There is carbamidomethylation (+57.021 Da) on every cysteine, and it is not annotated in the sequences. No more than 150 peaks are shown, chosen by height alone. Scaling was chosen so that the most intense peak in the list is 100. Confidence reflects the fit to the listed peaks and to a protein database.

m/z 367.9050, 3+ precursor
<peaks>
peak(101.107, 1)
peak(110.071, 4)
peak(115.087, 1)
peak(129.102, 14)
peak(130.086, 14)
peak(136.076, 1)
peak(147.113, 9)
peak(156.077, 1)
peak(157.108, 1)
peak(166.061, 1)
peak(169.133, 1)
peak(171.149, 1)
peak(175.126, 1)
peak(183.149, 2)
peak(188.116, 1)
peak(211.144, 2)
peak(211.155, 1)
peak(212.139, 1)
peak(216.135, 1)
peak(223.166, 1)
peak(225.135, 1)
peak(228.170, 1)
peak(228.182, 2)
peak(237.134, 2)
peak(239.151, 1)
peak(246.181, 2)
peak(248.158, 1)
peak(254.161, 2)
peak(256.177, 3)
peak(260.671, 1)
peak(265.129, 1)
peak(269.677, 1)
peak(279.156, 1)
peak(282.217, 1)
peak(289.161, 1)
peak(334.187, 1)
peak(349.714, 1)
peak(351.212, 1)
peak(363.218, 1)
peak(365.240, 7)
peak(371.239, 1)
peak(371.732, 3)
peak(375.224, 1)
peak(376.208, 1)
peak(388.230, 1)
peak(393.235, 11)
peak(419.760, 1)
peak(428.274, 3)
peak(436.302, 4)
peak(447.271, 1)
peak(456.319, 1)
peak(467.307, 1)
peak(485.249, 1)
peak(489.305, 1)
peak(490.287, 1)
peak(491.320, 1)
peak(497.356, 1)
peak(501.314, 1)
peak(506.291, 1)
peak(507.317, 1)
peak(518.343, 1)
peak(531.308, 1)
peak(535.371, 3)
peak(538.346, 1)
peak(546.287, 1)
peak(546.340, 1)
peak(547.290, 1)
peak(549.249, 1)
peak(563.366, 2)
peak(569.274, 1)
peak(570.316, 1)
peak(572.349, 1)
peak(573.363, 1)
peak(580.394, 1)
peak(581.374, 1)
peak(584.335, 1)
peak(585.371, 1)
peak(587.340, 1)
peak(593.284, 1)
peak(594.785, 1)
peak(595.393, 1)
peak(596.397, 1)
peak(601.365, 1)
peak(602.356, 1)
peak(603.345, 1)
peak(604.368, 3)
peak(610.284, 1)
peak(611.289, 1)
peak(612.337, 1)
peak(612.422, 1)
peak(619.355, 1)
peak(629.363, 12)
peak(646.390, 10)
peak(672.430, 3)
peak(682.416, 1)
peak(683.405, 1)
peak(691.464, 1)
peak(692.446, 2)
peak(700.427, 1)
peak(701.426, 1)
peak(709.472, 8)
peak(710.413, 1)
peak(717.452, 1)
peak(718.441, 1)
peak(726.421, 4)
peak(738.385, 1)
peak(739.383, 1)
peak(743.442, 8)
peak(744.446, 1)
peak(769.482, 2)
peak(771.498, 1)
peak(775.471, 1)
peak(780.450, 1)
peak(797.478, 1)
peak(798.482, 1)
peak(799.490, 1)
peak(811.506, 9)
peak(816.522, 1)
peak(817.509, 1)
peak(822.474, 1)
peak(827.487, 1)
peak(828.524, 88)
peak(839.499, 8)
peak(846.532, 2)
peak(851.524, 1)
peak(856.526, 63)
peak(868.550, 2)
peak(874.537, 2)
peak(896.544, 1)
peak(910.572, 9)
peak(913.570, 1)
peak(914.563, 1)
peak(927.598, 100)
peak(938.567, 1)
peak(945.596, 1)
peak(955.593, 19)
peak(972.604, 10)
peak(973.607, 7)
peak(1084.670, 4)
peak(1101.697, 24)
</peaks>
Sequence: RVHPRPLVK
Certainty: confident, 99%
Competing matches: nothing close
Modifications: none | Chemical formula: C50H88N18O10 | Share of listed intensity explained: 64% | Backbone bonds with an ion: 8 of 8 | Source protein: Zinc finger protein 200 (ZNF200, P98182) | Location: 83-91 | Taxon: Homo sapiens | Neutral mass: 1100.693 Da | Stretches of unproven order: none
Matched peaks: a_8 at 927.598, b_7 at 856.526, precursor at 1101.697, b_8 at 955.593, y_1-H2O at 129.102, y_1-NH3 at 130.086, b_5-NH3 at 629.363, b_3 at 393.235, b_5 at 646.390, y_1 at 147.113, y_6 at 709.472, b_6 at 743.442, b_7-NH3 at 839.499, a_3 at 365.240, immonium H at 110.071, b_6-NH3 at 726.421, b_2 at 256.177, y_6-NH3 at 692.446, a_2 at 228.182, y_7 at 846.532, b_4-NH3++ at 237.134, y_2 at 246.181, PRPLV internal at 563.366, b_8-NH3 at 938.567, y_4 at 456.319, b_3-NH3 at 376.208, b_2-NH3 at 239.151, VHP internal at 334.187, b_3-H2O at 375.224, PRP internal at 351.212, b_7-H2O++ at 419.760, y_2-H2O at 228.170, b_6-H2O++ at 363.218, y_5 at 612.422, b_3-H2O++ at 188.116, b_4 at 490.287, y_5-NH3 at 595.393, immonium K at 101.107, y_8 at 945.596, y_5-NH3 M+1 at 596.397, b_6 M+1 at 744.446
Looks chimeric with: RVM[+15.9949]KALVNR (3+, m/z 368.22): y_2 at 289.161, y_3 at 388.230, y_4 at 501.314, b_4 at 531.308, y_5 at 572.349

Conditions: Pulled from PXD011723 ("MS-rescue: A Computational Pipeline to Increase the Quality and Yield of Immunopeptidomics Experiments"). Species: Homo sapiens. Recorded for this sample: strain: Jurkat; material: cells; health: T-cell acute lymphoblastic leukemia; treatment: lysis with Triton X-100; dose: 0.113% (w/v); detergent concentration: high relative to critical micelle concentration; extract: HLA class I immunoprecipitation (W6/32); fraction: pooled even fractions. Peptides analyzed as is, no protease digest. MS used: Orbitrap Fusion Lumos.